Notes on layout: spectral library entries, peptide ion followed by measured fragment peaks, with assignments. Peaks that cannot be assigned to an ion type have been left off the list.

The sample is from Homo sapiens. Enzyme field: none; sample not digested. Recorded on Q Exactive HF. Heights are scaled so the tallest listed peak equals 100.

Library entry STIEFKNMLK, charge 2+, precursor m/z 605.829
84.045 6 E-H2O immonium
84.081 33 K-NH3 immonium
86.097 100 L/I immonium
87.055 4 N immonium
102.055 6 E immonium
104.053 5 M immonium
120.081 12 F immonium
129.102 38 y1-H2O
130.086 14 y1-NH3
147.112 15 y1
161.092 20 a2
171.076 6 b2-H2O
187.143 11 int. TI-CO
189.087 18 b2
197.129 2 int. TI-H2O
215.139 8 int. TI
243.133 7 int. IE
246.091 4 int. NM
260.197 4 y2
276.170 5 int. FK
284.159 12 b3-H2O
302.170 2 b3
359.175 3 int. NML
390.724 3 y6^2+
391.235 2 y3
446.239 3 y7-H2O^2+
446.735 3 y7-NH3^2+
505.279 8 y4
633.368 5 y5
780.445 13 y6
820.419 4 b7
891.468 3 y7-H2O
909.480 17 y7
951.442 2 b8
1022.557 6 y8
Confidence: 0.99

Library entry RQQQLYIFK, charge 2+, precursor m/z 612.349
86.097 100 L/I immonium
101.071 11 Q immonium
101.107 4 K immonium
112.087 4 R-NH3 immonium
120.081 80 F immonium
129.102 77 y1-H2O
130.086 42 y1-NH3
136.075 82 Y immonium
147.112 72 y1
271.145 16 b4^2+
276.170 10 y2-H2O
277.153 6 y2-NH3
285.164 3 b2
294.180 68 y2
319.176 3 b5-NH3^2+
327.685 12 b5^2+
407.263 8 y3
409.217 4 b6^2+
413.224 5 b3
541.282 24 b4
570.324 4 y4
626.370 10 a5
637.334 3 b5-NH3
654.366 52 b5
789.434 22 a6
800.402 7 b6-NH3
817.428 73 b6
902.517 57 a7
913.483 4 b7-NH3
930.511 43 b7
1049.589 18 a8
1077.584 10 b8
Confidence: 0.99

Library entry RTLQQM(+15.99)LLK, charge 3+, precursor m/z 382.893
84.045 47 Q-NH3 immonium
84.081 42 K-NH3 immonium
86.097 100 L/I immonium
101.071 20 Q immonium
112.087 4 R-NH3 immonium
129.102 43 y1-H2O
130.086 22 y1-NH3
147.113 29 y1
230.161 4 a2
250.154 11 b4^2+
258.155 22 b2
260.196 9 y2
343.245 8 a3
371.239 20 b3
373.280 6 y3
377.218 10 parent-NH3^3+
499.298 10 b4
627.355 5 b5
Confidence: 0.99

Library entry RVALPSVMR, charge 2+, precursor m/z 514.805
72.081 78 V immonium
86.097 100 L/I immonium
104.053 14 M immonium
112.087 18 R-NH3 immonium
157.108 13 y1-H2O
158.092 7 y1-NH3
175.119 36 y1
289.133 10 y2-NH3
505.795 6 parent-H2O^2+
506.292 39 parent-NH3^2+
572.287 5 y5-NH3
589.313 11 y5
606.380 5 b6-H2O
624.379 9 b6
695.452 11 a7
723.447 14 b7
773.429 12 y7
826.490 9 a8
854.491 6 b8
872.494 10 y8
Confidence: 0.99